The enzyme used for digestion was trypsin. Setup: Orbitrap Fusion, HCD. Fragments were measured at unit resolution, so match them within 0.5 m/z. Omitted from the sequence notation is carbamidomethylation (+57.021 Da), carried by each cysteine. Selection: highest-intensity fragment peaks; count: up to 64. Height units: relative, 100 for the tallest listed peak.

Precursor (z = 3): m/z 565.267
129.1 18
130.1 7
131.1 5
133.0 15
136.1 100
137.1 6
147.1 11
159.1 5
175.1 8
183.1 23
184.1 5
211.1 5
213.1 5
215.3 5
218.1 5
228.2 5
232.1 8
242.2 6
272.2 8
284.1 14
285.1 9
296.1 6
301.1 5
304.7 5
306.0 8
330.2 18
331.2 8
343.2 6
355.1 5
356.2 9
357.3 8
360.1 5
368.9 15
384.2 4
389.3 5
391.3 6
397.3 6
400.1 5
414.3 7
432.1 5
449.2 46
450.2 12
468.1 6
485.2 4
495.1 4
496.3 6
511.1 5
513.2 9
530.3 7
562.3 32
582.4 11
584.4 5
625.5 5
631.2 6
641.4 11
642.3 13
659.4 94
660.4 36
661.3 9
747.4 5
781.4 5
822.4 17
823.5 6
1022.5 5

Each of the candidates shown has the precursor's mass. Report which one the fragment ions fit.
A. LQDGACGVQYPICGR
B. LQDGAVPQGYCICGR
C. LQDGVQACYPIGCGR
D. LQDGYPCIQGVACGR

Answer: C
Matching b and y ions: 7 for A, 7 for B, 12 for C and 8 for D.

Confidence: 99%
Labelled peaks: 136.1 -> Imm-Y | 659.4 -> y(6) | 449.2 -> y(4) | 660.4 -> y(6) 13C | 562.3 -> y(5) | 330.2 -> y(6)^2 | 822.4 -> y(7) | 642.3 -> y(6)-17 | 450.2 -> y(4) 13C | 641.4 -> b(6) or y(6)-18 | 513.2 -> b(5) | 232.1 -> y(2) | 175.1 -> y(1) | 414.3 -> b(4) | 242.2 -> b(2) | 823.5 -> y(7) 13C | 496.3 -> b(5)-17 | 397.3 -> b(4)-17